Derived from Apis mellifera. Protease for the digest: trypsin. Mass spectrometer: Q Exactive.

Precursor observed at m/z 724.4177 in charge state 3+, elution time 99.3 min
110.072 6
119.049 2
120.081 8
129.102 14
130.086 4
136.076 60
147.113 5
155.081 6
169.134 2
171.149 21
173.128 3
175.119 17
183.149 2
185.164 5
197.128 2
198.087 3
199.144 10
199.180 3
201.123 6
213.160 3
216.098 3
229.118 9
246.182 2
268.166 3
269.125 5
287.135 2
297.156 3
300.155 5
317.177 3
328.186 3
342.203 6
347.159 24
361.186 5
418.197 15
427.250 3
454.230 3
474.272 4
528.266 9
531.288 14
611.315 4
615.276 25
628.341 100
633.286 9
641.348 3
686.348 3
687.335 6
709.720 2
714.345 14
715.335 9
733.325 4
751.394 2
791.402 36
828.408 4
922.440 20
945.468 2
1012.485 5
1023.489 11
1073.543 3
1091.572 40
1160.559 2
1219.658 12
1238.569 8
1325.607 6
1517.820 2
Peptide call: VVIDLIDAIKPGSVNYDLVK (strong, 90%)
Mods: none
Error: +2.9 ppm
Matched intensity: 30%
Cleavages seen: 7 of 19
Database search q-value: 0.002
From protein: Plastin-2 isoform X1 (408694, A0A7M7IE36)
Residues: 549-568
Organism: Apis mellifera
Observed mass: 2170.231 Da
Identified fragments: 136.076 immonium Y, 1091.572 y10, 171.149 a2, 129.102 y1-H2O, 1219.658 y11, 199.144 b2, 342.203 int. IDL, 300.155 int. IDA, 147.113 y1, 130.086 y1-NH3, 427.250 b4, 1073.543 y10-H2O, 328.186 int. VID, 246.182 y2, 751.394 y6